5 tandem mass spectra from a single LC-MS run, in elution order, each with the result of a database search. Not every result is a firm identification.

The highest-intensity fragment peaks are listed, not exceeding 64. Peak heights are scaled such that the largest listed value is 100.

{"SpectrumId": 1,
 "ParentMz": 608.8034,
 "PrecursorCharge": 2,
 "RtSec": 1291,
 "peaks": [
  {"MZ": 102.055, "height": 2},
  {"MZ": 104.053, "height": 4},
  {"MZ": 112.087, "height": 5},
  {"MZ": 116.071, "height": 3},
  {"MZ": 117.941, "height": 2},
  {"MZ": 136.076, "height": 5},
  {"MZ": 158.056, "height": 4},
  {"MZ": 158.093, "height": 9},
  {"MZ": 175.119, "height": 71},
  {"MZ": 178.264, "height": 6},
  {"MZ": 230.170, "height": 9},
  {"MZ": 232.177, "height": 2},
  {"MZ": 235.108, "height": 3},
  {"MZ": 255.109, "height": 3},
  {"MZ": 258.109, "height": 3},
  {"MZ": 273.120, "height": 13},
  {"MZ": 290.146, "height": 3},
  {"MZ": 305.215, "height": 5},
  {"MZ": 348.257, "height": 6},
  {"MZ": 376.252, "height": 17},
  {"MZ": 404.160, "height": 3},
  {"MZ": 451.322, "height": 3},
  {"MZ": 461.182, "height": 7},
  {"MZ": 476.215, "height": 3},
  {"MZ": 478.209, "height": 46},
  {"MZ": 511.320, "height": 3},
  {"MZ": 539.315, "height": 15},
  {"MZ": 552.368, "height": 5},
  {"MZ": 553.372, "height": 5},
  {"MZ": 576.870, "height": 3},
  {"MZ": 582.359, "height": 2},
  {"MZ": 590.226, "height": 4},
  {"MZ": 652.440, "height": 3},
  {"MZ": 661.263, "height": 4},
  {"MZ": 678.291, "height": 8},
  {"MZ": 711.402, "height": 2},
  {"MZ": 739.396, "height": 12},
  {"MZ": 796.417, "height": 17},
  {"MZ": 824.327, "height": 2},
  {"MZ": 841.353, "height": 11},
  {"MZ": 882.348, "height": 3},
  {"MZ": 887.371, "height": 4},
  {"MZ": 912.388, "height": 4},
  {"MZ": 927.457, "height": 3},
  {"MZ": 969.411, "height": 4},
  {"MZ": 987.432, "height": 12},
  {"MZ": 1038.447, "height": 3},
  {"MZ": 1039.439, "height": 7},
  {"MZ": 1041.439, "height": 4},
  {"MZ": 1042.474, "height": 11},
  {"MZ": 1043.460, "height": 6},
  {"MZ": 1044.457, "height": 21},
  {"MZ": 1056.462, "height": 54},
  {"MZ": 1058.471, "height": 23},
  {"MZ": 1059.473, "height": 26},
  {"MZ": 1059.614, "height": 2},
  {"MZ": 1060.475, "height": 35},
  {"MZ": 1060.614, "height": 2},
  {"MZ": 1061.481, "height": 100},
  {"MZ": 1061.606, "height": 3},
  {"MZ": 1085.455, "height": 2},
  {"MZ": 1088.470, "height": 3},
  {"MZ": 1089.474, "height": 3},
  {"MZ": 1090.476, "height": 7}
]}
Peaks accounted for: 102.055: immonium E | 104.053: immonium M | 112.087: immonium R-17 | 136.076: immonium Y | 158.093: y1-17 | 175.119: y1 | 235.108: YA internal | 258.109: AEG internal | 273.120: y2-17 | 290.146: y2 | 305.215: intact tag | 348.257: a1 | 376.252: b1 | 404.160: y3-17 | 461.182: y4-17 | 478.209: y4 | 511.320: a2 | 539.315: b2 | 582.359: a3 | 590.226: y5-17 | 661.263: y6-17 | 678.291: y6 | 711.402: a4 | 739.396: b4 | 796.417: b5 | 824.327: y7-17 | 841.353: y7 | 927.457: b6
Proposed sequence: [+304.2071]-AYAEGMN[+0.9840]R
Assignment confidence: very high, 99%
Close rivals: none found
Chemical formula: C45[13C]7H82N12[15N]2O17S | Precursor mass error: +3.6 ppm | Cleavages seen: 6 of 7 | Organism: Mus musculus | Residues the ladder does not order: A3-E4

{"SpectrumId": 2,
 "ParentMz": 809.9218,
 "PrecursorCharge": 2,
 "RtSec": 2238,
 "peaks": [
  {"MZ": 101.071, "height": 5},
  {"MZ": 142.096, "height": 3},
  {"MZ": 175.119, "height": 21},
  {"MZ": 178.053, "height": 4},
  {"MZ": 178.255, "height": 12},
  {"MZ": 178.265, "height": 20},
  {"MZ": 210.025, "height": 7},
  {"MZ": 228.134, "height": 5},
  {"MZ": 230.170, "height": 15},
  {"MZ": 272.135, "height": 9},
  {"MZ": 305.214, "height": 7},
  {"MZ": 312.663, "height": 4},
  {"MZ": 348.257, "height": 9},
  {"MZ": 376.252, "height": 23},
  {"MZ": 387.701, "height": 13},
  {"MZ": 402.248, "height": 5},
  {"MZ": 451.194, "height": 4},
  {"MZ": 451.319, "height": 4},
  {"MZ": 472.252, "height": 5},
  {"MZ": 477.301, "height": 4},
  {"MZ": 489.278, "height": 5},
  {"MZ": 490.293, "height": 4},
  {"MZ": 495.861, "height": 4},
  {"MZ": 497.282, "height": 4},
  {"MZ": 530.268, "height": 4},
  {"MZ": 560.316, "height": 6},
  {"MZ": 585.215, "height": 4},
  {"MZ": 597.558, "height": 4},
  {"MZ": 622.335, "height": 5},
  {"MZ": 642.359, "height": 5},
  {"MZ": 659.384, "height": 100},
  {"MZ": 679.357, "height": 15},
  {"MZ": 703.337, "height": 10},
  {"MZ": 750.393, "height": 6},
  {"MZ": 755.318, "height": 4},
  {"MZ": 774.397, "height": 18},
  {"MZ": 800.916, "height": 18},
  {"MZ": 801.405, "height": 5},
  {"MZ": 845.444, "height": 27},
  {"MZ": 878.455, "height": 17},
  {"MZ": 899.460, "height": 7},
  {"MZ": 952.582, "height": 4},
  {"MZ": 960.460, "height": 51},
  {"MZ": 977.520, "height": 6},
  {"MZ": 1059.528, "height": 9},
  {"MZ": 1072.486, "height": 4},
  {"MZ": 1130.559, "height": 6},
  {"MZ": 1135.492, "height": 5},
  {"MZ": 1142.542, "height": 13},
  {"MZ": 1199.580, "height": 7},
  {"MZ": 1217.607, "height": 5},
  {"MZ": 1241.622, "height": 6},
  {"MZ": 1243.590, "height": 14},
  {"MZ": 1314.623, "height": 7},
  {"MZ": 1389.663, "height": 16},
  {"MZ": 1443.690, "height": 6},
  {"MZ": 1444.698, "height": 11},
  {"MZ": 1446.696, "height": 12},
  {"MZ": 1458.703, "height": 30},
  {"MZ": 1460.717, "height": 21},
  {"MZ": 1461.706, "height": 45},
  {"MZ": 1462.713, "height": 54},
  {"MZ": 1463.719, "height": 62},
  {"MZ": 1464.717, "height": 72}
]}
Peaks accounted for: 175.119: y1 | 228.134: LN internal | 272.135: y2-17 | 305.214: intact tag | 348.257: a1 | 376.252: b1 | 402.248: y3 | 472.252: y4-17 | 477.301: b2 | 489.278: y4 | 560.316: y5 | 642.359: y6-17 | 659.384: y6 | 774.397: b5 | 800.916: p-18^2+ | 801.405: p-17^2+ | 960.460: b7 | 1059.528: b8 | 1130.559: b9 | 1142.542: y11 | 1199.580: b10-18 | 1217.607: b10 | 1243.590: y12
Proposed sequence: [+304.2071]-ATD[-18.0106]AEADVASLNR
Assignment confidence: low, 55%
Close rivals: [+304.2071]-ATDAE[-18.0106]ADVASLNR [very low, 35%]
These differ only in where the modification sits.

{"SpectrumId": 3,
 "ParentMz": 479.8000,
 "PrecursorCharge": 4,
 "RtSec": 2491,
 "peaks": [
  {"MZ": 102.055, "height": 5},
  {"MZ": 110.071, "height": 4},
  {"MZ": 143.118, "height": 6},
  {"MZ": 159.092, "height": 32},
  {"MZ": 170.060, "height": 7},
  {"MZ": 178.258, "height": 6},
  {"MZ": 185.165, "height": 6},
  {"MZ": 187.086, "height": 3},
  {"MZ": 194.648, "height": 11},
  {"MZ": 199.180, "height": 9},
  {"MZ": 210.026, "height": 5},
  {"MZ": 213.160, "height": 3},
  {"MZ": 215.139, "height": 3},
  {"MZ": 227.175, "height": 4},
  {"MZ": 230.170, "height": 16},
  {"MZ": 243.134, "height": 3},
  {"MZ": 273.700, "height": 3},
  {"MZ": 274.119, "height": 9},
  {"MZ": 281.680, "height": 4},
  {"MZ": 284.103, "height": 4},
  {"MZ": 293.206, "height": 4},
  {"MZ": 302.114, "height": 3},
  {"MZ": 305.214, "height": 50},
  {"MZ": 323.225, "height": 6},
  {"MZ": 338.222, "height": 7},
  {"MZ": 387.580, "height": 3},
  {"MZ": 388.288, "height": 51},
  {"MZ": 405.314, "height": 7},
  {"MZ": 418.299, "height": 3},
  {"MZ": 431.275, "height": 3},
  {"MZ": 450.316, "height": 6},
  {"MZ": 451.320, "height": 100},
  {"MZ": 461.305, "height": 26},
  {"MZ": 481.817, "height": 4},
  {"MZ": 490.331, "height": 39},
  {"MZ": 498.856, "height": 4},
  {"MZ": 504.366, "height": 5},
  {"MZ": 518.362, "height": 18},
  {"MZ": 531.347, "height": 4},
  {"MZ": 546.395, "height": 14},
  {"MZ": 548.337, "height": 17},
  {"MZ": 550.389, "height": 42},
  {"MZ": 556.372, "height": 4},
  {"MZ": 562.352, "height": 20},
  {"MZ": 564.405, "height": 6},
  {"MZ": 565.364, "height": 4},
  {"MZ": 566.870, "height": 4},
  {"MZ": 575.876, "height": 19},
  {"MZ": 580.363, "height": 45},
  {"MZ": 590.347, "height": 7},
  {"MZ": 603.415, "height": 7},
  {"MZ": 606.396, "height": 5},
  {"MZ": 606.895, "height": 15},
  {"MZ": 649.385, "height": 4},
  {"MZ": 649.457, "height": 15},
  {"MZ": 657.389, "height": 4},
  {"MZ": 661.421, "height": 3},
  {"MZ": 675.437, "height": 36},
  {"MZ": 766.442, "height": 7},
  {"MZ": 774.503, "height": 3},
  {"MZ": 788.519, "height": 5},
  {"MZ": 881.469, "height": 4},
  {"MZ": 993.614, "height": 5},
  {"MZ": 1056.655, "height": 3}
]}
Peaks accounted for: 102.055: immonium E | 159.092: immonium W | 274.119: DW-28 internal | 281.680: y2-18^2+ | 293.206: b3-18^2+ | 302.114: DW internal | 305.214: intact tag | 405.314: a1 | 451.320: y1 | 490.331: b2 | 518.362: b4^2+ | 546.395: LK[+304.2071] internal | 548.337: K[+304.2071]D internal | 562.352: y2-18 | 566.870: b5-18^2+ | 575.876: b5^2+ | 580.363: y2 | 603.415: b3 | 657.389: y5^2+ | 661.421: LK[+304.2071]D internal | 766.442: y3 | 881.469: y4
Proposed sequence: K[+304.2071]GLK[+304.2071]DWEK[+304.2071]
Assignment confidence: high, 90%
Close rivals: [+304.2071]-KGLK[+304.2071]DWEK[+304.2071] [very low, 5%]
These differ only in where the modification sits.
Chemical formula: C70[13C]21H149N15[15N]6O22 | Precursor mass error: -0.2 ppm | Cleavages seen: 6 of 7 | Organism: Mus musculus | Residues the ladder does not order: K1-G2

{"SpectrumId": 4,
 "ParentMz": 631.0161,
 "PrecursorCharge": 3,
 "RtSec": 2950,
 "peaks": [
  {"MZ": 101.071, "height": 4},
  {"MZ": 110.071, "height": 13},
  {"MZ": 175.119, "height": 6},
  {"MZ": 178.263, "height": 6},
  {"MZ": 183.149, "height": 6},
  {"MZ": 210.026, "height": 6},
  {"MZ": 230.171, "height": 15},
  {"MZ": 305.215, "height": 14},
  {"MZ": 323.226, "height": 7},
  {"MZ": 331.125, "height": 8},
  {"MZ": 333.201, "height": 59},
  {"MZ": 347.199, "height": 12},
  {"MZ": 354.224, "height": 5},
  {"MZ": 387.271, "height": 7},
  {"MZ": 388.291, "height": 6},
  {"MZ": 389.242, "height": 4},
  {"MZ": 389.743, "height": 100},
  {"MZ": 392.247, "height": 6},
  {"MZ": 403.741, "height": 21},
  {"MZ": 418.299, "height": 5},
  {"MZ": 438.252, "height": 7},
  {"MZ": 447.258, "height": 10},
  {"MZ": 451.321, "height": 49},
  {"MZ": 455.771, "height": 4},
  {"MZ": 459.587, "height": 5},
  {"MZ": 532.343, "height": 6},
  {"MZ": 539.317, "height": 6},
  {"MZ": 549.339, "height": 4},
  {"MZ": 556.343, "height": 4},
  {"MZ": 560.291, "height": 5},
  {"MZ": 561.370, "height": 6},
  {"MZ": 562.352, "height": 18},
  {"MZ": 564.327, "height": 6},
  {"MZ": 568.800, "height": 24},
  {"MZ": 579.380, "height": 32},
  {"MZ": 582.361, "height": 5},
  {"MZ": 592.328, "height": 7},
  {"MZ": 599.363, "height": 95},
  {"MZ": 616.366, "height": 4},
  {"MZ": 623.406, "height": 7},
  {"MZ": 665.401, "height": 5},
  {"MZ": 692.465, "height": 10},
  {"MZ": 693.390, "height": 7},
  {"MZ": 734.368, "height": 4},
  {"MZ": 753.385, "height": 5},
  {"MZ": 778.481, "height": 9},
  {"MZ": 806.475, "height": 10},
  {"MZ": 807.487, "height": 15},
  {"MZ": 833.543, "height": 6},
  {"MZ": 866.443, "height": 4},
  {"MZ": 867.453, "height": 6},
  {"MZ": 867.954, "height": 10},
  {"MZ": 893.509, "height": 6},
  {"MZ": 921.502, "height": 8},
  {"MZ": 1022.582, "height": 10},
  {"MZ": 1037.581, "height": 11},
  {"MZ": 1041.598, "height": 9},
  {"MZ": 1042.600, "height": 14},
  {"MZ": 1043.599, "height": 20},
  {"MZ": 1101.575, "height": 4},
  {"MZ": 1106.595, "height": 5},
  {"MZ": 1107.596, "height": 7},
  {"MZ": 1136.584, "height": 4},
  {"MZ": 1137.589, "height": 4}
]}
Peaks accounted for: -
Proposed sequence: none found

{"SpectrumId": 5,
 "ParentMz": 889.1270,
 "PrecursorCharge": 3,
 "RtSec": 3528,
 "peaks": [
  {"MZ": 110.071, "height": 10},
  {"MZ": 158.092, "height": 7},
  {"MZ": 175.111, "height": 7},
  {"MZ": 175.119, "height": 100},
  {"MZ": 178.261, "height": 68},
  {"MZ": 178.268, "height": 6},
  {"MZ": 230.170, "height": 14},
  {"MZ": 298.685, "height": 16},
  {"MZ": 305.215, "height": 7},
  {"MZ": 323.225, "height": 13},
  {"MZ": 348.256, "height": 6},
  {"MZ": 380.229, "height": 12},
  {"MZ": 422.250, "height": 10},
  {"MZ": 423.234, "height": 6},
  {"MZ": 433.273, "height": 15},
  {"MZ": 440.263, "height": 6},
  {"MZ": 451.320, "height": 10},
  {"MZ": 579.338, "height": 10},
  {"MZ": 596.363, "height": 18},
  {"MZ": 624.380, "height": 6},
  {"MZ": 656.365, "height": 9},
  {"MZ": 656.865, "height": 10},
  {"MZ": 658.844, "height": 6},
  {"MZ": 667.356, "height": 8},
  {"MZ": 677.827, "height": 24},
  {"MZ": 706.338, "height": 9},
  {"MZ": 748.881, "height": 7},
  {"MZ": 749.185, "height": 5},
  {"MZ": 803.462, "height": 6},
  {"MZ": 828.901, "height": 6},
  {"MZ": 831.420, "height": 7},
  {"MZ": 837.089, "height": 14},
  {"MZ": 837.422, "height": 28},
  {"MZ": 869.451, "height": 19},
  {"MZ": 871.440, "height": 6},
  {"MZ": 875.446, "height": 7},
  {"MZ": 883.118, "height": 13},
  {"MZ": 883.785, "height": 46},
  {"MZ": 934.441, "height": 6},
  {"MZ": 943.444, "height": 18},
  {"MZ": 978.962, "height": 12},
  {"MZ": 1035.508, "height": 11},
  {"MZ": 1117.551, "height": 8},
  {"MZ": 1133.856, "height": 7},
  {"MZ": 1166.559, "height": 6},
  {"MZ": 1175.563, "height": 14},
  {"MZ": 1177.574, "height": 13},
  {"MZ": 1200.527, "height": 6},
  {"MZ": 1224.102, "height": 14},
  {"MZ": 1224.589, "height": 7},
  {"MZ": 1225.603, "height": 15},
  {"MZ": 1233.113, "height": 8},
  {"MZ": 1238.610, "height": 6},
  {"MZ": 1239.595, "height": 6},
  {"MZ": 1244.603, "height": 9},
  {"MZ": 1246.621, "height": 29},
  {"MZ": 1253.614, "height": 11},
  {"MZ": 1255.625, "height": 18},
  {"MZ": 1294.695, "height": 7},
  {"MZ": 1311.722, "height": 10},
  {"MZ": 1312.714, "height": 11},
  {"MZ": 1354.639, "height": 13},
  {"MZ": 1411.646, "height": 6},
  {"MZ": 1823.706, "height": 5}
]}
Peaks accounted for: 158.092: y1-17 | 175.119: y1 | 298.685: y5^2+ | 305.215: intact tag | 422.250: PPAR internal | 433.273: b1 | 579.338: y5-17 | 596.363: y5 | 656.365: y12^2+ | 656.865: y12^2+ 13C | 803.462: b4 | 883.118: p-18^3+ | 1294.695: y12-17 | 1311.722: y12 | 1312.714: y12 13C | 1354.639: b9
Proposed sequence: [+304.2071]-QLQEETSPDGIMTEALPPARR + a sodium ion in place of a proton (+21.982 Da) (site open)
Assignment confidence: low, 40%
Close rivals: another sequence or form [low, 60%]

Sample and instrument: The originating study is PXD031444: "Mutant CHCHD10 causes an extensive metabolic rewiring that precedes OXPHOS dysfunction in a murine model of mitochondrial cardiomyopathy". The origin of the sample is Mus musculus. Sample conditions: material: heart. The peptides result from digestion with trypsin. Run on Orbitrap Fusion Lumos, fragmented with HCD.